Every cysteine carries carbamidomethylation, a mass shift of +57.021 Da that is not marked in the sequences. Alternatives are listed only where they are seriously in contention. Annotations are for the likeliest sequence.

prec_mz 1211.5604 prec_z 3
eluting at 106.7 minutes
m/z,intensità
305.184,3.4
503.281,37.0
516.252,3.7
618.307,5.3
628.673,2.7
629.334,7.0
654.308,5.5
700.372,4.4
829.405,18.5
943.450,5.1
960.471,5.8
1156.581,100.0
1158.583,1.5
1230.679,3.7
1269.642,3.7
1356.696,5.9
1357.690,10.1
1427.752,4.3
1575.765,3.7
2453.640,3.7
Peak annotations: 305.184 -> y3 | 503.281 -> y5 | 516.252 -> b5 | 618.307 -> y6 | 629.334 -> b6 | 654.308 -> internal-PVNEVD | 700.372 -> b7 | 829.405 -> b8 | 943.450 -> b9 | 960.471 -> y9 | 1156.581 -> y11 | 1356.696 -> y13 | 1427.752 -> y14
Call: MAAELLAENPDDDDEGLAGMFASLPVNEVDPTTGK
Estimated confidence: 0.90
Chemical formula: C154H242N38O59S2
Calculated monoisotopic mass: 3631.6546 Da
Matched intensity: 88%
Bonds covered: 12 of 34
Protein's organism: Sordaria macrospora
Observed mass: 3631.659 Da
Order not fixed by the main ion series: M1-L5, P10-F21, S23-L24, P25-V26, N27-V29, P31-T32, T33-K35

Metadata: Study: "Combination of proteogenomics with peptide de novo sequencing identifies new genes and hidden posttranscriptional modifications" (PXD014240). Sample from Sordaria macrospora. Sample details: strain: R19027 (wild type); genotype: wild type; genome: PRJNA391581; material: mycelium; time: 7 days; medium: BMM liquid medium; method: trypsin digestion, pH 8. Peptides were produced with trypsin as the protease.